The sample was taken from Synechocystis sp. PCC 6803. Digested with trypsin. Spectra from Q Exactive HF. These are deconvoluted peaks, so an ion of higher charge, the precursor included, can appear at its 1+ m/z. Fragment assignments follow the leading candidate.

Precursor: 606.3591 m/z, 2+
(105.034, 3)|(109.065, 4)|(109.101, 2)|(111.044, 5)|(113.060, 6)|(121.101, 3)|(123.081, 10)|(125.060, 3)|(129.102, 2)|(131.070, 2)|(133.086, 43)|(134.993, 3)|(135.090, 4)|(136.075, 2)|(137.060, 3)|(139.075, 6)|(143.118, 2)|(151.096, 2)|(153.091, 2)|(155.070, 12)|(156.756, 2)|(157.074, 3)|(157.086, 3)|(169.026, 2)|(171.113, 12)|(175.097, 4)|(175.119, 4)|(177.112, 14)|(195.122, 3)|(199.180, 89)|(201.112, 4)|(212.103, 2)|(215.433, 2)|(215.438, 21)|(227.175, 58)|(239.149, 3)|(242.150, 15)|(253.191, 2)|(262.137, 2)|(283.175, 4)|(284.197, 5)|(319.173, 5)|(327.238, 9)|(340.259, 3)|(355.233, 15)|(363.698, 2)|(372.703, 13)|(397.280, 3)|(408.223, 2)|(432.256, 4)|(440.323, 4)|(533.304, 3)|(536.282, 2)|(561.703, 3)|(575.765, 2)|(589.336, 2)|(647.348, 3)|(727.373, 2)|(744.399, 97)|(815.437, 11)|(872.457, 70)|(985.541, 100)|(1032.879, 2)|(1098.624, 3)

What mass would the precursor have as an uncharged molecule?
Mass (neutral) 1210.704 Da, computed as (m/z − 1.00728) × 2.

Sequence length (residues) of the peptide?
12 residues long.

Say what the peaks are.
143.118 internal LG-CO, 171.113 internal LG, 175.119 y1+, 199.180 a2+, 212.103 internal PN, 227.175 b2+, 242.150 internal LGA, 284.197 internal ILG, 319.173 y3+, 340.259 b3+, 355.233 internal ILGA, 363.698 y7-H2O++, 372.703 y7++, 397.280 b4+, 408.223 y8++, 432.256 y4+, 533.304 y5+, 647.348 y6+, 727.373 y7-NH3+, 744.399 y7+, 815.437 y8+, 872.457 y9+, 985.541 y10+, 1098.624 y11+

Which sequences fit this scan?
IILGAPNTLSGR
Estimated probability: 0.99
Other candidates: n/a